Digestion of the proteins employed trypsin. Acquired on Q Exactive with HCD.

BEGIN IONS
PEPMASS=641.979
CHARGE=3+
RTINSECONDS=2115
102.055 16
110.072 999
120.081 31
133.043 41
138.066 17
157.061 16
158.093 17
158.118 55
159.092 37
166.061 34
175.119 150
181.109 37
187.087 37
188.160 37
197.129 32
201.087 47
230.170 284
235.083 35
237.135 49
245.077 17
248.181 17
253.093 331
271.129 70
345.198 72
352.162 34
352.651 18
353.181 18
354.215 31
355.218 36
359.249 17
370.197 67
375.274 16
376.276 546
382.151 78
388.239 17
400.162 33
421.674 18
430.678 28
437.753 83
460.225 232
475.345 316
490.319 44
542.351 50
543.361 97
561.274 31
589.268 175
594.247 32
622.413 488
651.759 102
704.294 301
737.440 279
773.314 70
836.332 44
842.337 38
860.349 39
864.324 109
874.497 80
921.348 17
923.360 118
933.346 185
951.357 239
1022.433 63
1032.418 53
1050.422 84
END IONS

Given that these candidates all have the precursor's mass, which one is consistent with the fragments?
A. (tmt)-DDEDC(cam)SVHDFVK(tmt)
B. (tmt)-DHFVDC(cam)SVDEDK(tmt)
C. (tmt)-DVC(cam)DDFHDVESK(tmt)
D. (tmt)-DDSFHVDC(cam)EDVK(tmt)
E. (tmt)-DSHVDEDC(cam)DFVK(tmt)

A: (tmt)-DDEDC(cam)SVHDFVK(tmt). b and y ions with a match: 15 for A, 2 for B, 2 for C, 4 for D and 7 for E.

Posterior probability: 0.99
Explained peaks: y1+ (376.276), y2+ (475.345), y3+ (622.413), y4+ (737.440), y5+ (874.497), y5++ (437.753), b1+ (345.198), b2+ (460.225), b3+ (589.268), b4+ (704.294), b5+ (864.324), b6+ (951.357), b7+ (1050.422), b8++ (594.247), b9++ (651.759), y1-NH3+ (359.249), b6-H2O+ (933.346), b7-H2O+ (1032.418), a3+ (561.274), a5+ (836.332), a6+ (923.360), a7+ (1022.433), int(VH) (237.135), int(DE) (245.077), int(HD) (253.093), int(VHD) (352.162), int(HDF) (400.162), E immonium (102.055), H immonium (110.072), F immonium (120.081), C(cam) immonium (133.043), tag ion (230.170)